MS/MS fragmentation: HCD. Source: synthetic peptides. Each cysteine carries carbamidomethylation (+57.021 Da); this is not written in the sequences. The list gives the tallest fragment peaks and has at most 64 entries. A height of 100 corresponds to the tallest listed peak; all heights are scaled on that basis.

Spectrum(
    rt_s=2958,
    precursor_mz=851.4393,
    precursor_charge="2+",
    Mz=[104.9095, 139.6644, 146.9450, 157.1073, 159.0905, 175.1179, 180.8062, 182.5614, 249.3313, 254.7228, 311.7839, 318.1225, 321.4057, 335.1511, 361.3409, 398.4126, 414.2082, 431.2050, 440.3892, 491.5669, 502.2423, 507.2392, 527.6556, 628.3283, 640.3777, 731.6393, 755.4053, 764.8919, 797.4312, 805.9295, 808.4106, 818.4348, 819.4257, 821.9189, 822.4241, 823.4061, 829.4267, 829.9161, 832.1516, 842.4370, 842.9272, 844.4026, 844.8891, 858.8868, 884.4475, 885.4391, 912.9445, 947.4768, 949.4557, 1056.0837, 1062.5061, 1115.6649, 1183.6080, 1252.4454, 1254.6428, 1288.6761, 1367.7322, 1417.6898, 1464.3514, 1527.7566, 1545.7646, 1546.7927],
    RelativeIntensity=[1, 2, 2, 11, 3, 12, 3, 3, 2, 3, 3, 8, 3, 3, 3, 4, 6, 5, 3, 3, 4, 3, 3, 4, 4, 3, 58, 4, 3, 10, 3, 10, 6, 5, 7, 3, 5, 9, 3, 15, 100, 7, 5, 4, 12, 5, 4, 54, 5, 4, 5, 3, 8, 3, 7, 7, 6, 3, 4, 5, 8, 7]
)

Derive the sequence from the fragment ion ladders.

Precursor m/z 851.4393 at 2+ works out to 1700.864 Da neutral mass.

y series from the C-terminal end, starting value H2O + H+ (19.018):
y1 175.1179: +156.1001 = R
y2 335.1511: +160.0332 = C(+57.02)
y ion 818.4348: +483.2837 = an unread stretch
y ion 947.4768: +129.0420 = E
y ion 1062.5061: +115.0293 = D
y ion 1288.6761: +226.1700 = possibly L/I + L/I
y ion 1545.7646: +257.0885 = a gap (could be C(+57.02) + P, or E + Q, in either order)
Gap between the last y ion and the whole peptide (MH+): 156.11 = R

Start at 1.007 (a proton) and follow the b series from the N-terminus:
b ion 414.2082: +413.2009 = an unread stretch
b ion 640.3777: +226.1695 = possibly L/I + L/I
b ion 755.4053: +115.0276 = D
b ion 884.4475: +129.0422 = E
b ion 1183.6080: +299.1605 = a gap (could be L/I + W, in either order)
b ion 1254.6428: +71.0348 = A
b ion 1367.7322: +113.0894 = L/I
b ion 1527.7566: +160.0244 = C(+57.02)
Interval from the last b ion to the full peptide (MH+ less H2O): 156.10 = R

That gives R[257.0885 Da][226.1695 Da]DE[299.1605 Da]ALCR; these steps do not settle the rest. L stands for leucine or isoleucine, which have the same mass.

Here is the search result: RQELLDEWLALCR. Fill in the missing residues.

- QE: calculated 257.101, observed 257.0885
- LL: calculated 226.168, observed 226.1695
- WL: calculated 299.163, observed 299.1605
The peptide's calculated mass is 1700.867 Da.

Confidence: 0.99
Explained peaks: 157.1073 [y1-H2O], 159.0905 [immonium W], 175.1179 [y1], 318.1225 [y2-NH3], 335.1511 [y2], 414.2082 [b3], 431.2050 [y3-NH3], 502.2423 [y4-NH3], 640.3777 [b5], 755.4053 [b6], 818.4348 [y6], 842.4370 [prec-H2O(2+)], 842.9272 [prec-NH3(2+)], 884.4475 [b7], 947.4768 [y7], 1062.5061 [y8], 1183.6080 [b9], 1254.6428 [b10], 1288.6761 [y10], 1367.7322 [b11], 1417.6898 [y11], 1527.7566 [b12], 1545.7646 [y12]